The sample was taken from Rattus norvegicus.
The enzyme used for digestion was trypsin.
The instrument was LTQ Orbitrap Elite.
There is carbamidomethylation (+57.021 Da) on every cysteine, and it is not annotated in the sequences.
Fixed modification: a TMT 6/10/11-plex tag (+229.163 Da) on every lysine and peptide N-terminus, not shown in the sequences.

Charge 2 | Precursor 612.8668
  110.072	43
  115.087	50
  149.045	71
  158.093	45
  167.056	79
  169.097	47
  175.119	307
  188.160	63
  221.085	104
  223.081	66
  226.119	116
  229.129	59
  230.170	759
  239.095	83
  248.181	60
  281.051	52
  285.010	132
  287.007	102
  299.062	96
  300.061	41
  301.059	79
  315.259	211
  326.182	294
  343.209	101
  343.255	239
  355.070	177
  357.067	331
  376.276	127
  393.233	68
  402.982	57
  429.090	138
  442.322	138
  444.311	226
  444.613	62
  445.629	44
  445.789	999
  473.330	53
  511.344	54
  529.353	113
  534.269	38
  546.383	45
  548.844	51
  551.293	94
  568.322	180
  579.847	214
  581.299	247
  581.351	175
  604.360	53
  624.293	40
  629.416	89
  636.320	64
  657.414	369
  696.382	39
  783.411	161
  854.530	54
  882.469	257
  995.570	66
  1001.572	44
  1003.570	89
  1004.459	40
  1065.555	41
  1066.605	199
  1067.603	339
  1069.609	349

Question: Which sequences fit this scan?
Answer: IVSQPQPAR (prob. 99%)

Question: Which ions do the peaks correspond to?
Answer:
ion	m/z
tag ion	230.170
b4	657.414
y1	175.119
y3-NH3	326.182
b1	343.255
a1	315.259
y5	568.322
y7	783.411
b2	442.322
b3	529.353
y3	343.209
y5-NH3	551.293
a4	629.416
y2-NH3	229.129
b3-H2O	511.344
y1-NH3	158.093
y6	696.382

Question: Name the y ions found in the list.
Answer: y1, y3, y5, y6 and y7.